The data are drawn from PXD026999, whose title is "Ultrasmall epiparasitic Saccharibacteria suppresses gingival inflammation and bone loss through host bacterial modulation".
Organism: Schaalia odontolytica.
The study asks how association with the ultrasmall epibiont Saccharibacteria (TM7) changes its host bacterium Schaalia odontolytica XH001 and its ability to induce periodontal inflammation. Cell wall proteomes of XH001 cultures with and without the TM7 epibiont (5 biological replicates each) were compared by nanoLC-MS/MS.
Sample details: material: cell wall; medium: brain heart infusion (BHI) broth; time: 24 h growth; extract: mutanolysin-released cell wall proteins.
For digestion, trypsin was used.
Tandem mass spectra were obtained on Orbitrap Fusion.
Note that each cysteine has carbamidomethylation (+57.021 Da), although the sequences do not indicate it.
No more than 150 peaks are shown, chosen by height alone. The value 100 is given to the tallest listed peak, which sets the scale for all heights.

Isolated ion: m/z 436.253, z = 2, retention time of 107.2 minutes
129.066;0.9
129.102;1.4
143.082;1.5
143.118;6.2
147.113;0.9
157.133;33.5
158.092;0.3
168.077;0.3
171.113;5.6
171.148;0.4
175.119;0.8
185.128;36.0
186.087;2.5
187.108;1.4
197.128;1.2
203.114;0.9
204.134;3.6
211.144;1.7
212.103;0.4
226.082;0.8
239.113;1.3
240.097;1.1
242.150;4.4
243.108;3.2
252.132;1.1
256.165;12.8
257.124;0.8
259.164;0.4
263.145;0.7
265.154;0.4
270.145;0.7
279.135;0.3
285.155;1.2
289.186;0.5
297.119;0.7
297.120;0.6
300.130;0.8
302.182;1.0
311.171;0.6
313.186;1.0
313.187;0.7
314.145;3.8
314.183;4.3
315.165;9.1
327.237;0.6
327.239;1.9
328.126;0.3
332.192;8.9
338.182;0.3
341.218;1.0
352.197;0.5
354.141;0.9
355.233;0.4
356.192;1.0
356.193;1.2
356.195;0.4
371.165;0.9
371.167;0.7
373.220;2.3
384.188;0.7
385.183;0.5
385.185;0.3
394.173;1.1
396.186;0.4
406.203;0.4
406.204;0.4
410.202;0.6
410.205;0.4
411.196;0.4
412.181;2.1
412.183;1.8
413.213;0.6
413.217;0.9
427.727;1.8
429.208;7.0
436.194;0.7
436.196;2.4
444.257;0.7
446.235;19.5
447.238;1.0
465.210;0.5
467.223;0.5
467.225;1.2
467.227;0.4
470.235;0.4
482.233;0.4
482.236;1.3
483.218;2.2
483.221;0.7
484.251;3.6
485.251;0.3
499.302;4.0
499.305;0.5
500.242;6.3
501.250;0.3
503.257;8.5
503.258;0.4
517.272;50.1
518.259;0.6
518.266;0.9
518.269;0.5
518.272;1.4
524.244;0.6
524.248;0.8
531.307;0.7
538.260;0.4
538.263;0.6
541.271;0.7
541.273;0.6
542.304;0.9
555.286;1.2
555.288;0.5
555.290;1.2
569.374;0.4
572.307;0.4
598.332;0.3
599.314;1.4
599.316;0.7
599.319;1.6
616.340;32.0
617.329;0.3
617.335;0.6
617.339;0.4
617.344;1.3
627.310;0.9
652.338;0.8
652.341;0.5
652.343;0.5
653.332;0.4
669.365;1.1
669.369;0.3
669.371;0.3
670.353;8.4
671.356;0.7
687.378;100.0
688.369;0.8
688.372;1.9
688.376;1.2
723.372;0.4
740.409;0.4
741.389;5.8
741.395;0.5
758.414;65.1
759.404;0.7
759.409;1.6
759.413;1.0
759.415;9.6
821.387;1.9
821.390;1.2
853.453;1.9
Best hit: IAAVANQGK [firm]
Molecular formula: C37H66N12O12; Calculated monoisotopic mass: 870.4923 Da; Protein: 2,3-bisphosphoglycerate-dependent phosphoglycerate mutase (gpmA, A0A6N2RGM7); Position in protein: 237-245; Observed mass: 870.491 Da; Stretches of unproven order: none
Peaks accounted for: 129.102 [y1-18], 143.082 [internal-AA], 143.118 [internal-AV-28], 147.113 [y1], 157.133 [a2], 158.092 [internal-AN-28], 171.113 [internal-AV], 185.128 [b2], 186.087 [internal-AN], 187.108 [y2-17], 204.134 [y2], 242.150 [internal-AAV], 243.108 [internal-NQ], 256.165 [b3], 285.155 [internal-VAN], 300.130 [internal-NQG], 313.187 [internal-AAVA], 314.145 [internal-ANQ], 314.183 [y3-18], 315.165 [y3-17], 327.239 [a4], 332.192 [y3], 355.233 [b4], 356.193 [internal-AVAN], 371.167 [internal-ANQG], 413.213 [internal-VANQ], 429.208 [y4-17], 446.235 [y4], 447.238 [y4 iso1], 500.242 [y5-17], 517.272 [y5], 599.314 [y6-17], 616.340 [y6], 617.339 [y6 iso1], 670.353 [y7-17], 671.356 [y7-17 iso1], 687.378 [y7], 688.376 [y7 iso1], 741.389 [y8-17], 758.414 [y8], 759.413 [y8 iso1]